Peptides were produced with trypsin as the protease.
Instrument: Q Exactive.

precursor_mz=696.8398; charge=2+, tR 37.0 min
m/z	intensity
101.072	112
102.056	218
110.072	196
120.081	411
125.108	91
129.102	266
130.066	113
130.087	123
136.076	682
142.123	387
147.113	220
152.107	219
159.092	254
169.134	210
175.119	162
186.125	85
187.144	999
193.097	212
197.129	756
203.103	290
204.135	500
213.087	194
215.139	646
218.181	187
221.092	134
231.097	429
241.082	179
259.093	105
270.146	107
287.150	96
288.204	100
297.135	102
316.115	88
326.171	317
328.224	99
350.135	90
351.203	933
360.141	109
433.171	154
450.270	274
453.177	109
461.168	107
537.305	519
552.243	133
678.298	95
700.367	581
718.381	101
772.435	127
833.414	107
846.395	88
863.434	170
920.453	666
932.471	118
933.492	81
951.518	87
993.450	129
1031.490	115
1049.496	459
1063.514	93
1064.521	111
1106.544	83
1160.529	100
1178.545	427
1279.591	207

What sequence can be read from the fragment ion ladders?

Precursor neutral mass is 1391.665 Da (m/z 696.8398, charge state 2+).

y series (read from the C-terminus; start 19.018, water plus a proton):
y1 147.113: +128.095 = K
y2 204.135: +57.022 = G
y3 351.203: +147.068 = F
y4 450.270: +99.067 = V
y5 537.305: +87.035 = S
y6 700.367: +163.062 = Y
y7 863.434: +163.067 = Y
y8 920.453: +57.019 = G
y9 1049.496: +129.043 = E
y10 1178.545: +129.049 = E
y11 1279.591: +101.046 = T
MH+ - last y ion: 113.08 = L/I

It matches LTEEGYYSVFGK, which is 1391.661 Da by calculation. Telling L from I takes more than these masses.

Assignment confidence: 0.99
Interpreted peaks:
  187.144 a2
  351.203 y3
  197.129 b2-H2O
  136.076 immonium Y
  920.453 y8
  215.139 b2
  700.367 y6
  537.305 y5
  204.135 y2
  1049.496 y9
  231.097 internal-TE
  1178.545 y10
  120.081 immonium F
  326.171 b3-H2O
  203.103 internal-TE-CO
  450.270 y4
  129.102 y1-H2O
  147.113 y1
  102.056 immonium E
  193.097 internal-GY-CO
  1279.591 y11
  213.087 internal-TE-H2O
  241.082 internal-EE-H2O
  863.434 y7
  221.092 internal-GY
  130.087 y1-NH3
  1031.490 y9-H2O
  360.141 internal-TEE
  259.093 internal-EE
  1160.529 y10-H2O
  350.135 internal-EGY
  316.115 internal-EEG
  186.125 y2-H2O